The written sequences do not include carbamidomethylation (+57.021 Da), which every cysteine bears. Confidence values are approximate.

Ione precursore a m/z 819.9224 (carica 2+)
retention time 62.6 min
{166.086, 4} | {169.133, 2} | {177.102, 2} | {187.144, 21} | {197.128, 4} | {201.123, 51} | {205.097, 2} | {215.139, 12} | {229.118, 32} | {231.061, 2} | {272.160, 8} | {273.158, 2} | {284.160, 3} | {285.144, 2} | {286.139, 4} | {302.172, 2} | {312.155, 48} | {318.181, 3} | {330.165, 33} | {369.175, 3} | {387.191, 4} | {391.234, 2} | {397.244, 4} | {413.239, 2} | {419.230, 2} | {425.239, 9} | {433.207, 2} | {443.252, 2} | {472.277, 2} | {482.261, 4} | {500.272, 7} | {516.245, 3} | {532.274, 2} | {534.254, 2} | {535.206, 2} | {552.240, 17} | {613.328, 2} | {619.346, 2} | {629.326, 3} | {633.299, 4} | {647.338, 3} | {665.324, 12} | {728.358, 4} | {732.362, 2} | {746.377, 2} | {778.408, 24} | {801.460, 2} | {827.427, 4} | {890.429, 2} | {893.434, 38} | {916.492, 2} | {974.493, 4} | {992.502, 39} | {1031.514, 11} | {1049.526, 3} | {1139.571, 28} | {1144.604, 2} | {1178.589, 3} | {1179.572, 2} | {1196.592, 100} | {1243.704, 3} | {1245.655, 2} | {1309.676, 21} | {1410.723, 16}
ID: DITLGFVDLLRDDF
Confidence in the match: almost certain, 99%
Monoisotopic mass: 1637.8301 Da
Error: +0.1 ppm
Cleavages seen: 11 of 13
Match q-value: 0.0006
Measured neutral mass: 1637.830 Da
Residues whose order the peaks leave open: D1-I2
Peaks accounted for: 1196.592 (y10) | 201.123 (a2) | 312.155 (b3-18) | 992.502 (y8) | 893.434 (y7) | 330.165 (b3) | 229.118 (b2) | 1139.571 (y9) | 778.408 (y6) | 1309.676 (y11) | 187.144 (internal IT-28) | 552.240 (y4) | 1410.723 (y12) | 215.139 (internal IT) | 665.324 (y5) | 425.239 (b4-18) | 272.160 (internal TLG) | 500.272 (b5) | 482.261 (b5-18) | 974.493 (y8-18) | 166.086 (y1) | 197.128 (internal IT-18) | 629.326 (b6-18) | 1243.704 (b11) | 318.181 (internal LGF) | 647.338 (b6) | 1178.589 (y10-18) | 302.172 (a3) | 472.277 (a5) | 443.252 (b4) | 419.230 (internal TLGF) | 1179.572 (y10-17) | 205.097 (internal GF) | 231.061 (internal DD) | 177.102 (internal GF-28) | 619.346 (a6)

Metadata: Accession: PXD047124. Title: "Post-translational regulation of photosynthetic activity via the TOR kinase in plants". Biological source: Nicotiana benthamiana. Agroinfiltrated leaves; biotin-labelled proteins enriched on streptavidin beads, or GFP-fusions immunoprecipitated with anti-GFP nanobody beads; on-bead or S-trap trypsin digestion; C18 nanoLC, Q Exactive Plus positive mode, top-10 DDA. Experimental condition: material: leaf; treatment: biotin labelling; time: 2 h; extract: streptavidin enrichment of biotinylated proteins. Digest: trypsin. Peptides were fragmented with HCD.